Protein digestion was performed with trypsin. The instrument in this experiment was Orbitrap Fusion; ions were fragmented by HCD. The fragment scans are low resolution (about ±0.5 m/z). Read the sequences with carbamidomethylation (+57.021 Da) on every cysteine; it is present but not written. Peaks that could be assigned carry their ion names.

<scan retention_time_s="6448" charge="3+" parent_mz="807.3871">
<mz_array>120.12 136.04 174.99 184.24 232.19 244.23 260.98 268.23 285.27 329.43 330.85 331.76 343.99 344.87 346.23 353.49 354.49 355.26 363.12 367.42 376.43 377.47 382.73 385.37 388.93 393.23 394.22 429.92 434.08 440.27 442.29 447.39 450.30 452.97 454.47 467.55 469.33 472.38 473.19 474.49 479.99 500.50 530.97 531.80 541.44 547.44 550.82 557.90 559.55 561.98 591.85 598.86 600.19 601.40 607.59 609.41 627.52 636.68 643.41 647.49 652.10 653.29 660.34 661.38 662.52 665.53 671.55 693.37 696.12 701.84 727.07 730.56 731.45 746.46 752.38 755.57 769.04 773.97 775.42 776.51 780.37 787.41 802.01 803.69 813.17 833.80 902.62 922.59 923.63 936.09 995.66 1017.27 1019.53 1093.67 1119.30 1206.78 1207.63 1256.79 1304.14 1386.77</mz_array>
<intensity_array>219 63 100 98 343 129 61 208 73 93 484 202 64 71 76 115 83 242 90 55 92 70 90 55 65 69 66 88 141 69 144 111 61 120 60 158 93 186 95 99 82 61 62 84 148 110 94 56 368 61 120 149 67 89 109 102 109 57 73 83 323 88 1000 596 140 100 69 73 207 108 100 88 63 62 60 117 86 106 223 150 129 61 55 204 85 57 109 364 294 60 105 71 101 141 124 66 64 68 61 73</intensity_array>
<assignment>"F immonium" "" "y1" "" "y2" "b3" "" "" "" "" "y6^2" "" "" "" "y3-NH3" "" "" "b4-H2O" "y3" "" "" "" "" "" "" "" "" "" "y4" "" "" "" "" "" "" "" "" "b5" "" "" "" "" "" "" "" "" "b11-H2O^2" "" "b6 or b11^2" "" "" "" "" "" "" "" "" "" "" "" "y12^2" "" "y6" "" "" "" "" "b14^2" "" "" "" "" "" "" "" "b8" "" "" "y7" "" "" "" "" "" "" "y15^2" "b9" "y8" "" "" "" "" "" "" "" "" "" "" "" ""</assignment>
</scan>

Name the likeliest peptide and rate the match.
AGDEVSPVFESPLGLFDPEAMGR
Reliability: high, 99%

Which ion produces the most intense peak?
Assignment for m/z 660.34: y6, i.e. the last 6 residues (PEAMGR), charge 1+.

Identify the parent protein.
PrkA family serine protein kinase (BK022_07615, A0A1S1P685), residues 143 to 165.

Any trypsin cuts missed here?
No.

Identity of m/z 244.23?
That peak, m/z 244.23, is b3: the first 3 residues (AGD), charge 1+.